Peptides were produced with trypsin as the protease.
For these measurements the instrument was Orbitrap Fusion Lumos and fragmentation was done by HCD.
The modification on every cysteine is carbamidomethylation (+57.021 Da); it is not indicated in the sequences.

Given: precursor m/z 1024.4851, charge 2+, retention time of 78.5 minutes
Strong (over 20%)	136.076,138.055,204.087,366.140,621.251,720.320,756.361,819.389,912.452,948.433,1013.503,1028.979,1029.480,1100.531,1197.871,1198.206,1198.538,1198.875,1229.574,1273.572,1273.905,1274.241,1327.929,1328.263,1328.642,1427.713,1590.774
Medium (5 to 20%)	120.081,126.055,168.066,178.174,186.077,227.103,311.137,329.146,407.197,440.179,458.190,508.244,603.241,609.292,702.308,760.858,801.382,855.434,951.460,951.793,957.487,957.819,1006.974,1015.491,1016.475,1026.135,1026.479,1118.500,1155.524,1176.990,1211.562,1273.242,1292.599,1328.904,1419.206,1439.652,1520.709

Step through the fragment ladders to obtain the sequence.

From precursor m/z 1024.4851 and charge 2+, the neutral mass comes to 2046.956 Da.

y-ion ladder, read starting at the C-terminus, from H2O plus a proton (19.018):
y? 407.197: +388.179 = a gap (residues unknown)
y? 508.244: +101.047 = T
y? 609.292: +101.048 = T
y? 756.361: +147.069 = F
y? 855.434: +99.073 = V
y? 912.452: +57.018 = G
y? 1013.503: +101.051 = T
y? 1100.531: +87.028 = S
y? 1229.574: +129.043 = E
y? 1328.642: +99.068 = V
y? 1427.713: +99.071 = V
y? 1590.774: +163.061 = Y
Last y -> MH+ (whole peptide): 457.19 = a gap (residues unknown)

b series, N-terminal residue first, counted from a proton (1.007):
b? 329.146: +328.139 = a gap (residues unknown)
b? 458.190: +129.044 = E
b? 621.251: +163.061 = Y
b? 720.320: +99.069 = V
b? 819.389: +99.069 = V
b? 948.433: +129.044 = E
b? 1292.599: +344.166 = a gap (residues unknown)

So far the sequence reads (328.139 Da)EYVVESTGVFTT(388.179 Da), with masses in place of the unread parts.

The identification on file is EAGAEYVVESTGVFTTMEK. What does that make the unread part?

328.139 Da is EAGA, whose residues add up to 328.138.
388.179 Da is MEK, whose residues add up to 388.178.
The whole peptide comes to 2046.946 Da, against 2046.956 measured.

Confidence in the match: firm
Annotation: 120.081 [F immonium], 136.076 [Y immonium], 311.137 [b4-18], 329.146 [b4], 407.197 [y3], 440.179 [b5-18], 458.190 [b5], 508.244 [y4], 603.241 [b6-18], 609.292 [y5], 621.251 [b6], 702.308 [b7-18], 720.320 [b7], 756.361 [y6], 801.382 [b8-18], 819.389 [b8], 855.434 [y7], 912.452 [y8], 948.433 [b9], 1013.503 [y9], 1100.531 [y10], 1118.500 [b11-18], 1211.562 [y11-18], 1229.574 [y11], 1292.599 [b13], 1328.642 [y12], 1427.713 [y13], 1590.774 [y14]